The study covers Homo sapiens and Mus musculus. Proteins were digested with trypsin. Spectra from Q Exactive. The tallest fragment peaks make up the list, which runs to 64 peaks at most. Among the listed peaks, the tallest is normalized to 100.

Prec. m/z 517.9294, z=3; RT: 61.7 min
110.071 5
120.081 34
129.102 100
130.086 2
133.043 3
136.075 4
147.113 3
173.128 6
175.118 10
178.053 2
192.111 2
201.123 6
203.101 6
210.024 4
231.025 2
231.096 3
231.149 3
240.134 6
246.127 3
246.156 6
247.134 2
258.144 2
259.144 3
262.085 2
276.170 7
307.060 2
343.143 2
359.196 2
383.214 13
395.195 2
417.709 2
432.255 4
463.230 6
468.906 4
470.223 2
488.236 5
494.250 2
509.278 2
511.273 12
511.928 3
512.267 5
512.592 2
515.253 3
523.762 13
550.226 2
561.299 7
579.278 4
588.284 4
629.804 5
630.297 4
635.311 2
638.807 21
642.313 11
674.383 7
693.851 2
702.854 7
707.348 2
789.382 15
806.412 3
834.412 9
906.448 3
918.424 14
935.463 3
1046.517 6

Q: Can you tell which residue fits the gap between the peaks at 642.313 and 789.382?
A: The interval measures 147.069 and matches phenylalanine (F), residue mass 147.068.

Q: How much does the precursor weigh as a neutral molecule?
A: 1550.766 Da; that is (m/z − 1.00728) times 3.

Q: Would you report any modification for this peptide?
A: No, none to report.

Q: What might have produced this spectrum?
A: FKTEKEFMQHAR, near certain, 99%

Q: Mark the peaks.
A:
* 120.08 = imm F
* 638.81 = y10++
* 789.38 = y6
* 918.42 = y7
* 383.21 = y3
* 523.76 = y8++
* 511.27 = y4
* 642.31 = y5
* 175.12 = y1
* 276.17 = b2
* 702.85 = y11++
* 246.16 = y2
* 240.13 = int EK-H2O
* 203.10 = int TE-CO
* 1046.52 = y8
* 488.24 = int TEKE
* 110.07 = imm H
* 629.80 = y10-H2O++
* 468.91 = y11+++
* 579.28 = y9-H2O++
* 630.30 = y10-NH3++
* 588.28 = y9++
* 231.10 = int TE
* 259.14 = b2-NH3
* 515.25 = y8-NH3++
* 511.93 = p-H2O+++
* 258.14 = int EK
* 395.20 = y6++
* 494.25 = y4-NH3
* 192.11 = y3++
* 693.85 = y11-H2O++
Likely co-fragmented peptide: VTC[+57.0215]LESGLR/2 at m/z 517.77, with b2 201.12, y4 432.26, y5 561.30, y6 674.38, y7 834.41, y8 935.46